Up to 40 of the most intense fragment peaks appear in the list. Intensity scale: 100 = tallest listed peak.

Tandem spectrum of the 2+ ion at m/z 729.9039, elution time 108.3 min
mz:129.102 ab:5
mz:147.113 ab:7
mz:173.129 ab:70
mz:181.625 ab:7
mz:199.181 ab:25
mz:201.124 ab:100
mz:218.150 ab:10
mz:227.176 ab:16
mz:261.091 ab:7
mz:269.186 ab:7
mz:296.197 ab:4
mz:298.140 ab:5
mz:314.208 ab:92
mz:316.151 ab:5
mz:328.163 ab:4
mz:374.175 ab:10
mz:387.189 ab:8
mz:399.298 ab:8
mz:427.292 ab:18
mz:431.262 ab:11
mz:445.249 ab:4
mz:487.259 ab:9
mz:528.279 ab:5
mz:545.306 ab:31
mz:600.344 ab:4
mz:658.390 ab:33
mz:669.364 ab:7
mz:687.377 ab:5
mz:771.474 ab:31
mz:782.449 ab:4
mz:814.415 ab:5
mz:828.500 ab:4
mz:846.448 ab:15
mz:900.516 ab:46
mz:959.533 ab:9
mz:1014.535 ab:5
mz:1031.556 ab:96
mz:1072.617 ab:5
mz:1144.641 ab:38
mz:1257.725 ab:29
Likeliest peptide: DSLALLGQWLQSK [90%]
Elemental formula: C66H107N17O20 | Calculated monoisotopic mass: 1457.7878 Da | Explained intensity: 7% | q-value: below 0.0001 | Source protein: Metalloendopeptidase OMA1, mitochondrial (Oma1, A0A8C2MUH8) | Residues: 363-375 | Order not fixed by the main ion series: D1-L3, G7-S12
Marked peaks:
| m/z | ion |
|---|---|
| 846.448 | y7 |
| 959.533 | y8 |
| 387.189 | b4 |
| 147.113 | y1 |
| 129.102 | y1-H2O |
| 298.140 | b3-H2O |
| 316.151 | b3 |
| 1072.617 | y9 |
Looks chimeric with: TVLIMELINNVAK (2+), giving b2 201.124, y2 218.150, b3 314.208, b4 427.292, y4 431.262, y5 545.306, y6 658.390, b6 687.377, y7 771.474, y8 900.516, y9 1031.556, y10 1144.641, y11 1257.725

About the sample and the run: The material is from Cricetulus griseus. Sample details: strain: CHO-K1GS (non-antibody producing); material: cell pellet; medium: CD FortiCHO with 4 mM L-glutamine; treatment: cycloheximide before harvest; dose: 100 µg/ml for 5 min; time: 96 h (exponential phase). Protease for the digest: trypsin. Spectra were recorded on Orbitrap Eclipse using HCD fragmentation.